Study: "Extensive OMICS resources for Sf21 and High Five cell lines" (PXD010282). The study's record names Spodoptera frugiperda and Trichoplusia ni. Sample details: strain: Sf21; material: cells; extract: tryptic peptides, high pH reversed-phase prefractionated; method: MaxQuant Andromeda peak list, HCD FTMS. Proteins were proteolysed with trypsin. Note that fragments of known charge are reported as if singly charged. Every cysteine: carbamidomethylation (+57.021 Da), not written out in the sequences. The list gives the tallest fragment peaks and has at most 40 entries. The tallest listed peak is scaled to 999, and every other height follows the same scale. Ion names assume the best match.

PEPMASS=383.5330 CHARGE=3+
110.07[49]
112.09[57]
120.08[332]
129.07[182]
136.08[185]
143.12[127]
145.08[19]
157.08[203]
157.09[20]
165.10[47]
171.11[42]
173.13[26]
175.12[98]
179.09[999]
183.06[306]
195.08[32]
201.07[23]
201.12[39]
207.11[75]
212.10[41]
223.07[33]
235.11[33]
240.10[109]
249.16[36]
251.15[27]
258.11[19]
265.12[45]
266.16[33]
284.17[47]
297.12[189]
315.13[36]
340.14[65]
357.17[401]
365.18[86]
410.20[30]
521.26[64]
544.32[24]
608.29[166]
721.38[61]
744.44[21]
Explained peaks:
immonium R-NH3: 112.09
immonium F: 120.08
y1: 175.12
b3-H2O: 297.12
b3: 315.13
b4-H2O: 410.20
y5: 721.38
Proposed peptide: QGEIWVFNR, very low
Observed mass: 1147.577 Da